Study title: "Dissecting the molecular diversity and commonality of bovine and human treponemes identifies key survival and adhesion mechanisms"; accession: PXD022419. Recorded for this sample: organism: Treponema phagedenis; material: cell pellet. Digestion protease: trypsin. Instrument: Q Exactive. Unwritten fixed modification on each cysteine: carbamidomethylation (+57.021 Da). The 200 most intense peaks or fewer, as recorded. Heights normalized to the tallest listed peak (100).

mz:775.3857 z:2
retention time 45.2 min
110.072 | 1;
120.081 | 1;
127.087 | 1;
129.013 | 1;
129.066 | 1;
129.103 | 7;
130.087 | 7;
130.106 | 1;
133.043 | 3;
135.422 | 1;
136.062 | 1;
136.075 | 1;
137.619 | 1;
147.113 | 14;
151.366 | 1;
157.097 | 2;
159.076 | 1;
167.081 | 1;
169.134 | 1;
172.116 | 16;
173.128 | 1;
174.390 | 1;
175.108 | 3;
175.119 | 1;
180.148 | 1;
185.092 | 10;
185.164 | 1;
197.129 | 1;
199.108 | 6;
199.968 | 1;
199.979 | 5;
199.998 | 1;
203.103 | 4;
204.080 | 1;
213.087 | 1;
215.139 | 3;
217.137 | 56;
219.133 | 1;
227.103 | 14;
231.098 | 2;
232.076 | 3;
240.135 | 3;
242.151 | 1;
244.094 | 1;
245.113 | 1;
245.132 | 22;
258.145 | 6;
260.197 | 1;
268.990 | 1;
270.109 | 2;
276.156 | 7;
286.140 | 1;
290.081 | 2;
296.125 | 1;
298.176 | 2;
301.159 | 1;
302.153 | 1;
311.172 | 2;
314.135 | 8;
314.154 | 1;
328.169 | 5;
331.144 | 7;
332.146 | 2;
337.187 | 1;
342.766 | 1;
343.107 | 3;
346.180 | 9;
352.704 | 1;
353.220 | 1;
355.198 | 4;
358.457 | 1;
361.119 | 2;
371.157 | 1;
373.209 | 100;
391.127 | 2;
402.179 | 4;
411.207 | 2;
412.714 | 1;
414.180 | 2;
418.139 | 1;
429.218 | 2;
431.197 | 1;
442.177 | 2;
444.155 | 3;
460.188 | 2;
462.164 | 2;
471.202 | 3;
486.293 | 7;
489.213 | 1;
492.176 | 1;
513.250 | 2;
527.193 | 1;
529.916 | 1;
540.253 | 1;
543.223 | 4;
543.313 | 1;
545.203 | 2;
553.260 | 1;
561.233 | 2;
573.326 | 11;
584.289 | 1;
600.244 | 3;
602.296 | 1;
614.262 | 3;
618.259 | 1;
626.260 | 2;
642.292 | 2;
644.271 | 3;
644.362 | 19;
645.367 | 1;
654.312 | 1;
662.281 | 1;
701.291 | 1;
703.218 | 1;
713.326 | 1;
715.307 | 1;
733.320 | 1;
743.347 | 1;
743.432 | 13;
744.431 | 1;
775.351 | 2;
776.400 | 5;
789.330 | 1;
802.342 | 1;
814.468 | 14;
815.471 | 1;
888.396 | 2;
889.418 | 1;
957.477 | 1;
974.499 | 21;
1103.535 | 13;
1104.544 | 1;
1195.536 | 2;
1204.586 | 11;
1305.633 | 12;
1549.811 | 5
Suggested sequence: MLTTECAVASIPEK (0.99)
Chemical formula: C65H112N16O23S2
Monoisotopic mass: 1548.7528 Da
Precursor mass error: +2.6 ppm
Intensity explained: 78%
Cleavages seen: 12 of 13
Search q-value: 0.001
From protein: Chaperonin GroEL (groL, A0A0B7GQ81)
Position in protein: 514-527
Observed mass: 1548.757 Da
Cleavage: one end was not made by the enzyme
Residues whose order the peaks leave open: M1-L2
Peak annotations:
129.103  y1-H2O
130.087  y1-NH3
130.106  y1-H2O M+1
133.043  imm. C(cam)
147.113  y1
159.076  internal AS
175.108  internal TT-CO
185.092  internal TT-H2O
197.129  internal LT-H2O
199.108  internal PE-CO
203.103  internal TT
204.080  internal CA-CO
213.087  internal TE-H2O
215.139  internal LT
217.137  a2
227.103  internal PE
231.098  internal TE
232.076  internal CA
242.151  internal AVA
245.132  b2
258.145  y2-H2O
276.156  y2
290.081  internal EC
298.176  internal SIP
314.135  internal TTE-H2O
328.169  b3-H2O
331.144  internal CAV
332.146  internal TTE
343.107  internal ECA-H2O
346.180  b3
355.198  y3-H2O
361.119  internal ECA
373.209  y3
391.127  internal TEC
402.179  internal CAVA
429.218  b4-H2O
460.188  internal ECAV
462.164  internal TECA
486.293  y4
492.176  internal TTEC
573.326  y5
644.362  y6
645.367  y6 M+1
743.432  y7
744.431  y7 M+1
789.330  b7-H2O
814.468  y8
815.471  y8 M+1
888.396  b8-H2O
957.477  y9-NH3
974.499  y9
1103.535  y10
1104.544  y10 M+1
1204.586  y11
1305.633  y12